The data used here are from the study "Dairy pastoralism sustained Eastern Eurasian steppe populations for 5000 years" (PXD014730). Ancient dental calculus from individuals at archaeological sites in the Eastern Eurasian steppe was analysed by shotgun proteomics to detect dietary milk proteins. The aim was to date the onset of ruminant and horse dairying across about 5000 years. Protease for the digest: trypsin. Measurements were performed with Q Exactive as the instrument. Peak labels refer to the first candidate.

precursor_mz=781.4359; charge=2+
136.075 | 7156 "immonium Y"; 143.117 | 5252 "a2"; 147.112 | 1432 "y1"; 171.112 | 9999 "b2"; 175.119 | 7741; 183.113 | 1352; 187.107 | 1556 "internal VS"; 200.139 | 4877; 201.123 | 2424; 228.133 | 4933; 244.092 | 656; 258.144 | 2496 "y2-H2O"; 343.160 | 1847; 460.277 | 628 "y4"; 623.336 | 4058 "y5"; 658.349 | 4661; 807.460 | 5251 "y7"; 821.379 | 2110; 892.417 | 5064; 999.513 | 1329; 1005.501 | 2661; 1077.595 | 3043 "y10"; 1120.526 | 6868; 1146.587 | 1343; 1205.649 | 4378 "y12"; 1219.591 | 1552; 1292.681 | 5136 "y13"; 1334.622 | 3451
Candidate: VAVSGAGNVAIYAIEK (firm)
Mass error: +3.9 ppm; Share of listed intensity explained: 49%; Bond coverage: 8 of 15; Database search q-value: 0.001; Order not shown by the fragments: V1-A2, G5-A6, G7-V9, A10-I11, A13-E15